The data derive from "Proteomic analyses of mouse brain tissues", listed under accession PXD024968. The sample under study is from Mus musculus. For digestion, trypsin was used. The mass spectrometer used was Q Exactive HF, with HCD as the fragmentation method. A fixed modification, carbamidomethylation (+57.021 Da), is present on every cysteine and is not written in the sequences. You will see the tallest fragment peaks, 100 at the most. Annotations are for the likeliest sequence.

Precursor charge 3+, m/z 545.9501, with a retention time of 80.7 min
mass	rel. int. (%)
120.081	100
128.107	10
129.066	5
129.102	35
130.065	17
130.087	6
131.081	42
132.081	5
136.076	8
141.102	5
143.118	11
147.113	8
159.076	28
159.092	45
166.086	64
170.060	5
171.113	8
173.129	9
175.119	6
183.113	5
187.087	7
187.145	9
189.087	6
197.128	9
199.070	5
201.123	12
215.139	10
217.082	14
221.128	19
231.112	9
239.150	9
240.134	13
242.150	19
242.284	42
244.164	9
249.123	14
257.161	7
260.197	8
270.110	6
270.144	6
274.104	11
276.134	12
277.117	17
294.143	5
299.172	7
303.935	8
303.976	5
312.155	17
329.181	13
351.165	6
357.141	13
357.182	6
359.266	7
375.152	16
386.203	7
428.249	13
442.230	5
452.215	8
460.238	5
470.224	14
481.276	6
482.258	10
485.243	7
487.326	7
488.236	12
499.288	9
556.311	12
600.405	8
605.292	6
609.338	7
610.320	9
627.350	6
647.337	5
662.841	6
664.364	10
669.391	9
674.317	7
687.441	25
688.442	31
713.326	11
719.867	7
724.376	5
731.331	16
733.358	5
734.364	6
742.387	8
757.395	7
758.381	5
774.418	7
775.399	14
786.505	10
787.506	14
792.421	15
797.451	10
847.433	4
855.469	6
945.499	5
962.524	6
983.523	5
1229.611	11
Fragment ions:
166.086,y1 +F
294.143,y2 +Q
664.364,y5 +KEL
792.421,y6 +Q
962.524,y8 +GI
159.076,b2 +SA
274.104,b3 +D
375.152,b4 +T
488.236,b5 +L
674.317,b6 +W
731.331,b7 +G
1229.611,b11
276.134,y2-H2O
277.117,y2-NH3
647.337,y5-NH3
774.418,y6-H2O
775.399,y6-NH3
945.499,y8-NH3
357.141,b4-H2O
470.224,b5-H2O
713.326,b7-H2O
662.841,b12-H2O++
131.081,a2
460.238,a5
299.172,internal GIQ
386.203,internal QKE
499.288,internal IQKE
120.081,imm. F
159.092,imm. W
Interpretation: SADTLWGIQKELQF [99%]
PTMs: none
Protein: L-lactate dehydrogenase A chain (Ldha, P06151)
Position in protein: 319-332
Organism: Mus musculus
Neutral mass: 1634.828 Da
Order taken from the database: S1-A2, K10-E11
Likely also present: TFLQDQLVSLQVLK/3 at m/z 544.65, with y1 147.113, b2 249.123, y2 260.197, y3 359.266, y4 487.326, y5 600.405, b5 605.292, y6 687.441, y7 786.505